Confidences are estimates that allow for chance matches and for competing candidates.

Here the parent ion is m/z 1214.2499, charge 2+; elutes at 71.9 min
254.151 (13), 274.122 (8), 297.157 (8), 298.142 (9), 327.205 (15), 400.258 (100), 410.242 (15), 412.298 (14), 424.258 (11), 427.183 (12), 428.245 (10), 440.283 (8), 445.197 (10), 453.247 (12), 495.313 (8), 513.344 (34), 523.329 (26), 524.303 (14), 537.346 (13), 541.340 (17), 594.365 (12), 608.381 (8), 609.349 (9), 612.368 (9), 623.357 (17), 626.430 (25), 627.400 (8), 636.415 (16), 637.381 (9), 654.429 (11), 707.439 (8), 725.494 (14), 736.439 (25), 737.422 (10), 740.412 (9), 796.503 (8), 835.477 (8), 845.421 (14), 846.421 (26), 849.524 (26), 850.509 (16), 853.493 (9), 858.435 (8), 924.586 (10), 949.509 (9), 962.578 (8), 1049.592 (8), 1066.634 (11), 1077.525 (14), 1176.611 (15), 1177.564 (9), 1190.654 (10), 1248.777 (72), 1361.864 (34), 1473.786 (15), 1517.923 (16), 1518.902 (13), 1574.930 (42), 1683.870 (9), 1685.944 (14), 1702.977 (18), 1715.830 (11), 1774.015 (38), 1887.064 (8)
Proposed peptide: LLGGVTIAQGGVLPNIQAVLLPKK[Formyl], 0.20 or LLGGVTIAQGGVLPNIQAVLLPK[Formyl]K, 0.20 or something else, 0.60
The site of the modification is ambiguous.
Precursor neutral mass: 2426.485 Da
Ions assigned under the best match: int(LGGV) 327.205 | y3 400.258 | a5 412.298 | int(VLPN) 424.258 | b5 440.283 | int(PNIQ) 453.247 | y4 513.344 | b6-18 523.329 | b6 541.340 | int(PNIQAV) 623.357 | y5 626.430 | b7-18 636.415 | b7 654.429 | b8-18 707.439 | y6 725.494 | y8 924.586 | b12-17 1049.592 | b12 1066.634 | y11 1248.777 | y12 1361.864 | b18-17 1685.944 | b18 1702.977

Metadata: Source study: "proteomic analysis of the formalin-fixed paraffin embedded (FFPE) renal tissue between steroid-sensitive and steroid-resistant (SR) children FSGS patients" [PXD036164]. Sample organism: Homo sapiens. Proteolysis was carried out with trypsin. Spectra from Q Exactive HF, fragmentation method HCD.